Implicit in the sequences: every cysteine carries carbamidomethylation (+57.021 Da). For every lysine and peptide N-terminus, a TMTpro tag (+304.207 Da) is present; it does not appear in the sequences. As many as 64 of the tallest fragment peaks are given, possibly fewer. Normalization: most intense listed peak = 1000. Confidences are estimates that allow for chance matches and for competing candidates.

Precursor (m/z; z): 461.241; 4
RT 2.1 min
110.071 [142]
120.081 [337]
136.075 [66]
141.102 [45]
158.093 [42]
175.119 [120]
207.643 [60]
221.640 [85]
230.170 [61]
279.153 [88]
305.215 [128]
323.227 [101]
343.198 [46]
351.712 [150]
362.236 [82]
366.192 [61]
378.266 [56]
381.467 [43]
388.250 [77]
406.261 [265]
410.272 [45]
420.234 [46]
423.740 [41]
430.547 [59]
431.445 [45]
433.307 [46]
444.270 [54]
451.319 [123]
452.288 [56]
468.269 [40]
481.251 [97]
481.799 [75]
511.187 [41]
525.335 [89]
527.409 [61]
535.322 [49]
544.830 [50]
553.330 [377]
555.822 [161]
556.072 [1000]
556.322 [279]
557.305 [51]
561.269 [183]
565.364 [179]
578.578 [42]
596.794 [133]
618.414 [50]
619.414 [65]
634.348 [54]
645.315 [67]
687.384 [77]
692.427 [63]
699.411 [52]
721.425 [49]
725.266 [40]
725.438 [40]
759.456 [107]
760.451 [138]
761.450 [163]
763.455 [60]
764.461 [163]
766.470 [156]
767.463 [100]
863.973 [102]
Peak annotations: 110.071 [imm(H)], 120.081 [imm(F)], 305.215 [whole tag], 343.198 [y(3)-17^2+], 351.712 [y(3)^2+], 378.266 [a(1)], 406.261 [b(1)], 423.740 [y(5)^2+], 430.547 [y(9)^3+], 433.307 [y(1)-18], 451.319 [y(1)], 481.251 [y(6)^2+], 525.335 [a(2)], 535.322 [b(2)-18], 553.330 [b(2)], 561.269 [y(7)^2+], 565.364 [y(2)], 596.794 [y(8)^2+], 645.315 [y(9)^2+], 721.425 [b(4)]
Candidate: TFPACDGSHNK
Certainty: confident
Modified residues: only the fixed ones | Calculated mass: 1840.9387 Da | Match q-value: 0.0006 | Protein match: CDGSH iron-sulfur domain-containing protein 2 (CISD2, Q8N5K1) | Position in protein: 106-116 | Protein's organism: Homo sapiens | Observed mass: 1840.935 Da | Order not fixed by the main ion series: G7-S8

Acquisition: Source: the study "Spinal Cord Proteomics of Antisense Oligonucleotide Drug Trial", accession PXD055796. Sample origin: Homo sapiens. Recorded for this sample: run type: fraction series; material: spinal cord tissue; extract: high-pH reversed-phase peptide fraction; fraction: 87. Enzymatic digestion was performed using trypsin. Setup: Orbitrap Astral, HCD.